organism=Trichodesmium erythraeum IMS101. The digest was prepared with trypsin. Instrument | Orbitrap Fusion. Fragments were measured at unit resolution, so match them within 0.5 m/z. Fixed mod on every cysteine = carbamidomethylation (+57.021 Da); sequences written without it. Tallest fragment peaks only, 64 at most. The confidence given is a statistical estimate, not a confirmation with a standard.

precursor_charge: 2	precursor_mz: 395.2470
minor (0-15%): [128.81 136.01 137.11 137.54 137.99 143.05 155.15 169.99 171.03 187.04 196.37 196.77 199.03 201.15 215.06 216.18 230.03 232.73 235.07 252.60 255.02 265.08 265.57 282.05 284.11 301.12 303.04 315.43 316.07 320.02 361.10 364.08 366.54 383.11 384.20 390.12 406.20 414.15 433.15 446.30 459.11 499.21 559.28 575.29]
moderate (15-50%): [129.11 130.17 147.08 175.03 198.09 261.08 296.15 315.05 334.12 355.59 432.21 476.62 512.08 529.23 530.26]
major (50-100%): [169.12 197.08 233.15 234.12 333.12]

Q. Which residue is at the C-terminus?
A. K, that is, lysine.

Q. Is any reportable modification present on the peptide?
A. Nope.

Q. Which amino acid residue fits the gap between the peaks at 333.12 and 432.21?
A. Measured gap 99.09 versus residue mass 99.07: a match to valine (V).

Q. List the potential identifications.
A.
- FLPVVSK [0.98]

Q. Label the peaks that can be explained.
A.
147.08,y1+
234.12,y2+
333.12,y3+
432.21,y4+
529.23,y5+
261.08,b2+
233.15,a2+
433.15,y4+ isotope